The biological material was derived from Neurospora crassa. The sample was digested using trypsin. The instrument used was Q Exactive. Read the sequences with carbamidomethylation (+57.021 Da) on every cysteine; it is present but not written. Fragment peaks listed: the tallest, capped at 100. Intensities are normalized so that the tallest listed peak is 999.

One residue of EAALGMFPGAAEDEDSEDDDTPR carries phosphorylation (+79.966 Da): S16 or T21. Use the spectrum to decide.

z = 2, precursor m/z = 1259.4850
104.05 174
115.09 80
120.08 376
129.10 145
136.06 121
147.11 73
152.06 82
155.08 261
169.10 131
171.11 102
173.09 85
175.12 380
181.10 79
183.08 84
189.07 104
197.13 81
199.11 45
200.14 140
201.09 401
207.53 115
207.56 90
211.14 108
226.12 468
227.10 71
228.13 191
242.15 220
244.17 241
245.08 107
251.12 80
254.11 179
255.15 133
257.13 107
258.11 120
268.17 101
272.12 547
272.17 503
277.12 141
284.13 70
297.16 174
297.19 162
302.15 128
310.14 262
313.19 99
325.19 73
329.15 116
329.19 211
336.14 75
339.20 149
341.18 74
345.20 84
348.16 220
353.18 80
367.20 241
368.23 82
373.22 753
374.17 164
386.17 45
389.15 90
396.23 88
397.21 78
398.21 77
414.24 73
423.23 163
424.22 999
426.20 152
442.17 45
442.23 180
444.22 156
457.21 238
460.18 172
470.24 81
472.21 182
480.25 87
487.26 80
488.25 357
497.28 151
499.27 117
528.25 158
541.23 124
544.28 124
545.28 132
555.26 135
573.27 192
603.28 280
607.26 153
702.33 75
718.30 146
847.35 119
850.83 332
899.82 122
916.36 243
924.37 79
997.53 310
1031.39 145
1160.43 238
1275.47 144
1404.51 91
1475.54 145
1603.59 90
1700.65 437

Result: site S16, EAALGMFPGAAEDEDS(+79.97)EDDDTPR. S16, not T21, is consistent with y3 at 373.22, y4 at 488.25 and y5 at 603.28.

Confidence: 0.99
Peak identities: 424.22 b5-H2O, 373.22 y3, 272.12 b3, 272.17 y2, 226.12 int PGA, 1700.65 y16-H3PO4, 201.09 b2, 175.12 y1, 120.08 F immonium, 488.25 y4, 850.83 y16-H3PO4 2+, 603.28 y5, 155.08 int PG, 916.36 y8-H3PO4, 367.20 b4-H2O, 1160.43 y10-H3PO4, 242.15 int ALG, 573.27 b6, 442.23 b5, 254.11 b3-H2O, 104.05 M immonium, 297.16 int PGAA, 426.20 int PGAAE, 718.30 y6, 1475.54 y13-H3PO4, 1031.39 y9-H3PO4, 1275.47 y11-H3PO4, 555.26 b6-H2O, 255.15 y2-NH3, 545.28 a6, 302.15 int LGM, 541.23 int PGAAED, 899.82 y16 2+, 847.35 y7, 329.15 int GAAE, 245.08 int ED, 189.07 int GM, 171.11 int LG, 313.19 int AALG, 1404.51 y12-H3PO4, 1603.59 y15-H3PO4, 173.09 a2, 183.08 b2-H2O, 470.24 y4-H2O, 181.10 int TP-H2O, 924.37 y17-H3PO4 2+, 336.14 int GMF, 702.33 b7-H2O, 414.24 a5, 199.11 int TP